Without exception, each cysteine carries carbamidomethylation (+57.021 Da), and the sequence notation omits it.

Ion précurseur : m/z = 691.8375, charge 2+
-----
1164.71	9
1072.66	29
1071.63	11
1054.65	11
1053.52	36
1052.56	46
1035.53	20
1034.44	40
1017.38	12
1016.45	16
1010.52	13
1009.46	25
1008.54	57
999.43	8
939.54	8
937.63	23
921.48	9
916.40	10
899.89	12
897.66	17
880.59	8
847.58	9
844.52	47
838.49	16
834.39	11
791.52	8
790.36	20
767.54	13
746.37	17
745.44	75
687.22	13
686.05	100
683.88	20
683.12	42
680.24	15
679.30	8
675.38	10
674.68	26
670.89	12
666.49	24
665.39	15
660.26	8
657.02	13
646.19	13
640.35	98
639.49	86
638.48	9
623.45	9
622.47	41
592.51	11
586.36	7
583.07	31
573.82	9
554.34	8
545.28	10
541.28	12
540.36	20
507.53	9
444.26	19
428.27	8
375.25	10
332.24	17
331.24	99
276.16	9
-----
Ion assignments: y3 331.24, y4 444.26, y5 545.28, y8 790.36, y9 937.63, y10 1008.54, y11^2 554.34, y12 1164.71, y12^2 583.07, b3 276.16, b4 375.25, b7 680.24, b9 838.49, b10 939.54, b11 1052.56, b5-18 428.27, b10-18 921.48, b11-18 1034.44, precursor-18^2 683.12, y8 M+1 791.52, y10 M+1 1009.46, b11-18 M+1 1035.53, b11 M+1 1053.52
Candidate peptides:
1. SMGVAM[Oxidation]SSATLPSK, probability 99%
Mods: oxidation on M6
Formula: C56H99N15O21S2
Calculated mass: 1381.6581 Da
Error: +1.7 ppm
Bonds covered: 9 of 13
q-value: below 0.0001
Precursor neutral mass: 1381.660 Da
Order not shown by the fragments: S1-M2, S8-A9, P12-K14

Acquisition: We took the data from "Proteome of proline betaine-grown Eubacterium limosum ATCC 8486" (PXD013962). Taxon: Eubacterium limosum. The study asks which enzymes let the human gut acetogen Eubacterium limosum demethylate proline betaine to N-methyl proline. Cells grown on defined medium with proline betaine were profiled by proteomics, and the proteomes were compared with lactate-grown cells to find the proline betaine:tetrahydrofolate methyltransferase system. The sample: strain: ATCC 8486; material: cells; medium: defined medium with 50 mM proline betaine; treatment: growth substrate proline betaine. Digested with trypsin. MS used: Orbitrap Fusion. MS2 resolution: low (0.5 m/z tolerance).